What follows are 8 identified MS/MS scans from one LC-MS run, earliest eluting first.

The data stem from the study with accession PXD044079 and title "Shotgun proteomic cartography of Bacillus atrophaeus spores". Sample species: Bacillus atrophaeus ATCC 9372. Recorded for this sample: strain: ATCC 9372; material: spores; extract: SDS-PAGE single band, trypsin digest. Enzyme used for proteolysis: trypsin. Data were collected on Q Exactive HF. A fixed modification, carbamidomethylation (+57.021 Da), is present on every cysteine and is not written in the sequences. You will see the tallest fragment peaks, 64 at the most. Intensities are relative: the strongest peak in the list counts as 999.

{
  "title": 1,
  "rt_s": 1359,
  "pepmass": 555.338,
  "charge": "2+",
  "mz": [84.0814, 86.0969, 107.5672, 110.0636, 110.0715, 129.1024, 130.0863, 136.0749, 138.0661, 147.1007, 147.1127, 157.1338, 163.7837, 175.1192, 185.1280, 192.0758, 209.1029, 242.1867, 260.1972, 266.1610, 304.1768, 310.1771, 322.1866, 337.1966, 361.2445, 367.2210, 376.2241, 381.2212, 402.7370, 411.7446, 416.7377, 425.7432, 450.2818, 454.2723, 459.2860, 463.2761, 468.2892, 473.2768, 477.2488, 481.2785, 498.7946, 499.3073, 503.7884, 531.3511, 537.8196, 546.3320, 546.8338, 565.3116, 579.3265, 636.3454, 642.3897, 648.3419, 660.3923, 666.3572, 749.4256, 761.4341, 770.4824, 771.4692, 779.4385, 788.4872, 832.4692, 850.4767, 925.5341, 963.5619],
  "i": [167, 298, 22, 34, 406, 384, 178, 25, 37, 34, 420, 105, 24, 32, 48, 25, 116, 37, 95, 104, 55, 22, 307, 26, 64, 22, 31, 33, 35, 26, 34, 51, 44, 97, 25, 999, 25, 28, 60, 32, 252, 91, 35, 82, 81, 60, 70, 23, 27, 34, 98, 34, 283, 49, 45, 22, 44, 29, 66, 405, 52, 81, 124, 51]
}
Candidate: LAHKEGLTLK (very strong, 99%)
Share of listed intensity explained: 82% | Precursor neutral mass: 1108.661 Da
Interpreted peaks:
* 84.0814 = imm K-NH3
* 86.0969 = imm L/I
* 110.0715 = imm H
* 129.1024 = y1-H2O
* 130.0863 = y1-NH3
* 147.1127 = y1
* 157.1338 = a2
* 185.1280 = b2
* 209.1029 = internal AH
* 242.1867 = y2-H2O
* 260.1972 = y2
* 266.1610 = internal HK
* 304.1768 = b3-H2O
* 322.1866 = b3
* 337.1966 = internal AHK
* 361.2445 = y3
* 416.7377 = b8-H2O^2+
* 425.7432 = b8^2+
* 450.2818 = b4
* 454.2723 = y8-H2O^2+
* 463.2761 = y8^2+
* 473.2768 = b9-H2O^2+
* 498.7946 = y9^2+
* 531.3511 = y5
* 546.3320 = precursor-H2O^2+
* 546.8338 = precursor-H2O^2+ 13C
* 579.3265 = b5
* 636.3454 = b6
* 660.3923 = y6
* 749.4256 = b7
* 770.4824 = y7-H2O
* 788.4872 = y7
* 832.4692 = b8-H2O
* 850.4767 = b8
* 963.5619 = b9

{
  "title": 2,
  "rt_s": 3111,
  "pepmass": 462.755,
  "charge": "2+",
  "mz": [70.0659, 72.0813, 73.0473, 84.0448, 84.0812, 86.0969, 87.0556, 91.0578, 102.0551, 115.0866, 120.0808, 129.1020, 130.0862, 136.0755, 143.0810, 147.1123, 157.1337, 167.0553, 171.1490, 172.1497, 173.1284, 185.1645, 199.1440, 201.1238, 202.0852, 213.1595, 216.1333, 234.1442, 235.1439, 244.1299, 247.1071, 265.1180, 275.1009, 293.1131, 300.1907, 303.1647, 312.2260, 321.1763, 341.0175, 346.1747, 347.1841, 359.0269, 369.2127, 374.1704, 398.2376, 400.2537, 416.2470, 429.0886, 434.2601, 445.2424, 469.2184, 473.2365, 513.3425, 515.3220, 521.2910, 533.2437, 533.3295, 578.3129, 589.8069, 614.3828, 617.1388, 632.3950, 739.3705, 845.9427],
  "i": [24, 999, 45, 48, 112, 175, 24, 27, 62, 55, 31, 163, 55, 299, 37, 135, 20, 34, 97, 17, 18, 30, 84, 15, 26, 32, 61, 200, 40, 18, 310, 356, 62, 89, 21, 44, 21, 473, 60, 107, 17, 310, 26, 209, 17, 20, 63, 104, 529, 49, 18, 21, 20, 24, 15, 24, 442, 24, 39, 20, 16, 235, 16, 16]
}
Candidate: EYVVLSSK (very strong, 99%)
Share of listed intensity explained: 77% | Precursor neutral mass: 923.495 Da
Interpreted peaks:
* 72.0813 = imm V
* 84.0448 = imm E-H2O
* 84.0812 = imm K-NH3
* 86.0969 = imm L/I
* 102.0551 = a1
* 129.1020 = y1-H2O
* 130.0862 = y1-NH3
* 136.0755 = imm Y
* 147.1123 = y1
* 171.1490 = internal VV-CO
* 173.1284 = internal LS-CO
* 185.1645 = internal VL-CO
* 199.1440 = internal VV
* 201.1238 = internal LS
* 213.1595 = internal VL
* 216.1333 = y2-H2O
* 234.1442 = y2
* 265.1180 = a2
* 275.1009 = b2-H2O
* 293.1131 = b2
* 300.1907 = internal VLS
* 303.1647 = y3-H2O
* 312.2260 = internal VVL
* 321.1763 = y3
* 374.1704 = b3-H2O
* 398.2376 = y7^2+
* 416.2470 = y4-H2O
* 434.2601 = y4
* 473.2365 = b4-H2O
* 515.3220 = y5-H2O
* 533.3295 = y5
* 614.3828 = y6-H2O
* 632.3950 = y6

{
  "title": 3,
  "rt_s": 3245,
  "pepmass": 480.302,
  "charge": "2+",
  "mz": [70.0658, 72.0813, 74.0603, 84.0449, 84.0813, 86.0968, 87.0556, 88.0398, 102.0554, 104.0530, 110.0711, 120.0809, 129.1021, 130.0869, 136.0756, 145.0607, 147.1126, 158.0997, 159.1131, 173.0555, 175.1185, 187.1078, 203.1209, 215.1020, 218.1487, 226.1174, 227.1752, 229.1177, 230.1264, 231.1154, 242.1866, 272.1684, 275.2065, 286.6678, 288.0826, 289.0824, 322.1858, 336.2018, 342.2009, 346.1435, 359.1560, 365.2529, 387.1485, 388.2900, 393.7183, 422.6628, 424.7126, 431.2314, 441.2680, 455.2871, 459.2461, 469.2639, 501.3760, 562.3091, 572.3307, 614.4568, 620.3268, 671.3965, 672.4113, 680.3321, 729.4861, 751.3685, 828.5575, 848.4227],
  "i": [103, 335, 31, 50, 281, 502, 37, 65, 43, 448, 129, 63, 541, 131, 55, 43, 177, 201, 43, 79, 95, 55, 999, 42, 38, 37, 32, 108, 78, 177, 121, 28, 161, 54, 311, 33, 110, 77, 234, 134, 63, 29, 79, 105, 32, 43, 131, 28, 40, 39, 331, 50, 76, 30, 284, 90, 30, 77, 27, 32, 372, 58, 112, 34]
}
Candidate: MVDIIIKK (very strong, 99%)
Share of listed intensity explained: 64% | Precursor neutral mass: 958.589 Da
Interpreted peaks:
* 72.0813 = imm V
* 84.0813 = imm K-NH3
* 86.0968 = imm L/I
* 88.0398 = imm D
* 104.0530 = imm M
* 129.1021 = y1-H2O
* 130.0869 = y1-NH3
* 147.1126 = y1
* 187.1078 = internal VD-CO
* 203.1209 = a2
* 215.1020 = internal VD
* 227.1752 = internal II
* 229.1177 = internal DI
* 231.1154 = b2
* 242.1866 = internal IK
* 275.2065 = y2
* 342.2009 = internal DII
* 346.1435 = b3
* 365.2529 = y6^2+
* 388.2900 = y3
* 441.2680 = internal VDII
* 455.2871 = internal DIII
* 501.3760 = y4
* 614.4568 = y5
* 729.4861 = y6
* 828.5575 = y7
Likely also present: DGDVIHFR [z=2] - b2 173.0555, y1 175.1185, b3 288.0826, y2 322.1858, b4 387.1485, y3 459.2461, y4 572.3307, y5 671.3965

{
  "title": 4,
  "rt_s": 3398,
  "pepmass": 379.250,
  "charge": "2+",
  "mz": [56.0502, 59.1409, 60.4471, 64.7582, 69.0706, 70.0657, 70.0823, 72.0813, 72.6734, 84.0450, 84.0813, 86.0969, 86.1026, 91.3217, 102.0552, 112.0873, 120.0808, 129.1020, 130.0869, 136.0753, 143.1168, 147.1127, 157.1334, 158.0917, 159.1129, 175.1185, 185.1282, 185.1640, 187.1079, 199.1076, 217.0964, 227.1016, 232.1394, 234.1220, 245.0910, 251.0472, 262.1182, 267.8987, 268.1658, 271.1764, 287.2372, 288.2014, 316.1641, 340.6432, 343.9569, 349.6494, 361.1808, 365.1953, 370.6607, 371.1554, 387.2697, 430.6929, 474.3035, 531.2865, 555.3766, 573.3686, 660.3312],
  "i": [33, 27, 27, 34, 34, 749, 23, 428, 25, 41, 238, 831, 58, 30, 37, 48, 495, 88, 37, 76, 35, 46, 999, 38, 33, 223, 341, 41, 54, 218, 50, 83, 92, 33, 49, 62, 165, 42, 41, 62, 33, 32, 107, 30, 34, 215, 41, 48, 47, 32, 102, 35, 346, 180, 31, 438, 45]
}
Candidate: AIVSVIR (very strong, 99%)
Share of listed intensity explained: 51% | Precursor neutral mass: 756.485 Da
Interpreted peaks:
* 72.0813 = imm V
* 86.0969 = imm L/I
* 112.0873 = imm R-NH3
* 157.1334 = a2
* 158.0917 = y1-NH3
* 159.1129 = internal VS-CO
* 175.1185 = y1
* 185.1282 = b2
* 187.1079 = internal VS
* 271.1764 = y2-NH3
* 288.2014 = y2
* 387.2697 = y3
* 474.3035 = y4
* 573.3686 = y5

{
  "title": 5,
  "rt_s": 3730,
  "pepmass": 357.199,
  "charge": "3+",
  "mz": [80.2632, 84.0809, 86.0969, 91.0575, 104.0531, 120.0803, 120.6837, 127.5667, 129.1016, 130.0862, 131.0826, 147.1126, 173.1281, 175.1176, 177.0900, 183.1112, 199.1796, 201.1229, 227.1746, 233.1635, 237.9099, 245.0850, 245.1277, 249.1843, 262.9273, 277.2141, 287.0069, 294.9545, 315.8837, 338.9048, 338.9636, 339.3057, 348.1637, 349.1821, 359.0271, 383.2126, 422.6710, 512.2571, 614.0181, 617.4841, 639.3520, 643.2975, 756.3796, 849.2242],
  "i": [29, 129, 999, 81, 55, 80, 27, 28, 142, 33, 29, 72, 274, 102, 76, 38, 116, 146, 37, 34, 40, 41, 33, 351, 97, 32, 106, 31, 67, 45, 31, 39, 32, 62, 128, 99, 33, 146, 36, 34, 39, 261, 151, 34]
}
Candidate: LSLLMEAHR (very strong, 99%)
Share of listed intensity explained: 54% | Precursor neutral mass: 1068.575 Da
Interpreted peaks:
* 86.0969 = imm L/I
* 104.0531 = imm M
* 173.1281 = a2
* 175.1176 = y1
* 183.1112 = b2-H2O
* 199.1796 = internal LL-CO
* 201.1229 = b2
* 227.1746 = internal LL
* 383.2126 = y3
* 512.2571 = y4
* 643.2975 = y5
* 756.3796 = y6

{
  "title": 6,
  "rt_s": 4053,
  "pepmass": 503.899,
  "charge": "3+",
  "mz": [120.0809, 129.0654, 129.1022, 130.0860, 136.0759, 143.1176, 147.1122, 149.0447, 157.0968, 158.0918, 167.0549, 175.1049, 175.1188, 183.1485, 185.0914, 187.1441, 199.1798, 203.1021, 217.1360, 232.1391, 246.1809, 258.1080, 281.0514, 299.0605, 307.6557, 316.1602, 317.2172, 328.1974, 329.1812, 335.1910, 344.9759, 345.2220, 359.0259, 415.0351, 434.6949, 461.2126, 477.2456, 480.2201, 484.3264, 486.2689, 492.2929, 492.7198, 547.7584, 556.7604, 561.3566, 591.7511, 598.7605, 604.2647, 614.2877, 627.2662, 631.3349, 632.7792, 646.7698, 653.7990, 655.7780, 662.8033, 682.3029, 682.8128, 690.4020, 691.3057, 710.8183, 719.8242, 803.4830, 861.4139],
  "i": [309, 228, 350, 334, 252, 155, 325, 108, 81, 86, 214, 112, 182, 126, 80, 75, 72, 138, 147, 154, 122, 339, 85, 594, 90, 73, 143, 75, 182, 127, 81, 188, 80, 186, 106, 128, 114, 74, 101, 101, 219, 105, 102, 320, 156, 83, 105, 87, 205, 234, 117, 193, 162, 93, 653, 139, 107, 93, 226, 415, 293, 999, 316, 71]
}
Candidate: QVPASMFDDWWK (strong, 90%)
Share of listed intensity explained: 21% | Precursor neutral mass: 1508.675 Da
Interpreted peaks:
* 120.0809 = imm F
* 129.1022 = y1-H2O
* 130.0860 = y1-NH3
* 147.1122 = y1
* 316.1602 = y2-NH3
* 461.2126 = y11^3+
* 614.2877 = b6
* 632.7792 = y10-H2O^2+
* 682.3029 = y11-H2O^2+
* 682.8128 = y11-NH3^2+
* 691.3057 = y11^2+
Likely also present: TTIELITSK [z=2] - b2 203.1021, y3 335.1910, y5 561.3566, y6 690.4020, y7 803.4830

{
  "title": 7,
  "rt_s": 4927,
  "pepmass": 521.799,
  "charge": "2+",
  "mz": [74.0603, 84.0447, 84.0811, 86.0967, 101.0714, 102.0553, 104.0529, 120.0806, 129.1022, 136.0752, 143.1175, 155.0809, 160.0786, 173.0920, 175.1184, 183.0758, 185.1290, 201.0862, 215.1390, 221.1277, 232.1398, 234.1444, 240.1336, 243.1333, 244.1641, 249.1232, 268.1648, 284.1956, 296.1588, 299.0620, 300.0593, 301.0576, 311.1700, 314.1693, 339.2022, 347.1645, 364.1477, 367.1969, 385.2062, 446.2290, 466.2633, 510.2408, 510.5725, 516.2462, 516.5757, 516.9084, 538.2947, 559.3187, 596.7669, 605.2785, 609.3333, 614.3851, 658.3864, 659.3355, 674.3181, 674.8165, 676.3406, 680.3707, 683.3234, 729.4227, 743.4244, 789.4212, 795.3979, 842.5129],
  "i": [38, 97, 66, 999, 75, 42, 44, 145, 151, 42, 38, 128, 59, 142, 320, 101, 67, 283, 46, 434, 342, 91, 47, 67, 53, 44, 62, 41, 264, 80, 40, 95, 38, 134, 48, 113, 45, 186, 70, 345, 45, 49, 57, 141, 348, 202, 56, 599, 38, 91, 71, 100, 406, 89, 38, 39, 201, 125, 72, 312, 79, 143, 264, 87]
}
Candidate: EALAVLVDGR (very strong, 99%)
Share of listed intensity explained: 54% | Precursor neutral mass: 1041.583 Da
Interpreted peaks:
* 84.0447 = imm E-H2O
* 86.0967 = imm L/I
* 102.0553 = a1
* 173.0920 = a2
* 175.1184 = y1
* 183.0758 = b2-H2O
* 185.1290 = internal AL
* 201.0862 = b2
* 232.1398 = y2
* 284.1956 = internal LAV
* 296.1588 = b3-H2O
* 314.1693 = b3
* 347.1645 = y3
* 367.1969 = b4-H2O
* 385.2062 = b4
* 446.2290 = y4
* 466.2633 = b5-H2O
* 559.3187 = y5
* 658.3864 = y6
* 729.4227 = y7
* 842.5129 = y8

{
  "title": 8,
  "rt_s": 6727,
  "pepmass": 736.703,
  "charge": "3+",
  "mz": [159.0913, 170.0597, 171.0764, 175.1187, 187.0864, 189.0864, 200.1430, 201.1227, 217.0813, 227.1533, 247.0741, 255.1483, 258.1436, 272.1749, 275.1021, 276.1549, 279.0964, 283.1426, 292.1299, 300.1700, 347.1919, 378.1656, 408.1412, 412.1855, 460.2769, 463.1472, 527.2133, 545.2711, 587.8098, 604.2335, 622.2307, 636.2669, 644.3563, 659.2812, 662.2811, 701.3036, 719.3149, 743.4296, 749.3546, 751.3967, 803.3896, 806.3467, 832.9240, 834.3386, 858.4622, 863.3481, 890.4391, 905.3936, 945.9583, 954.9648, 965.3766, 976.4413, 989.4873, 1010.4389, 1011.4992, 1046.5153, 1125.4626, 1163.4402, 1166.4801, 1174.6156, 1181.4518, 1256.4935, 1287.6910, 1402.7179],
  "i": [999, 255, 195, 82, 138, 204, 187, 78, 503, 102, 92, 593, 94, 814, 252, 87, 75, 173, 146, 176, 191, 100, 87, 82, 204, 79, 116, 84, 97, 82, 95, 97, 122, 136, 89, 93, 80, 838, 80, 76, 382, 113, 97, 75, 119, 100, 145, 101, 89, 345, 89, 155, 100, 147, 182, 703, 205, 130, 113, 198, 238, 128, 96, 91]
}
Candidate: WLEDYVDLKGMDPSVLAEK (very strong, 99%)
Share of listed intensity explained: 51% | Precursor neutral mass: 2207.087 Da
Interpreted peaks:
* 159.0913 = imm W
* 247.0741 = internal MD
* 258.1436 = y2-H2O
* 272.1749 = a2
* 276.1549 = y2
* 279.0964 = internal DY
* 300.1700 = b2
* 347.1919 = y3
* 378.1656 = internal DYV
* 408.1412 = internal EDY
* 460.2769 = y4
* 587.8098 = y11^2+
* 644.3563 = y12^2+
* 743.4296 = y7
* 751.3967 = y14^2+
* 832.9240 = y15^2+
* 858.4622 = y8
* 890.4391 = y16^2+
* 945.9583 = y17-H2O^2+
* 954.9648 = y17^2+
* 989.4873 = y9
* 1011.4992 = y18^2+
* 1046.5153 = y10
* 1174.6156 = y11
* 1287.6910 = y12
* 1402.7179 = y13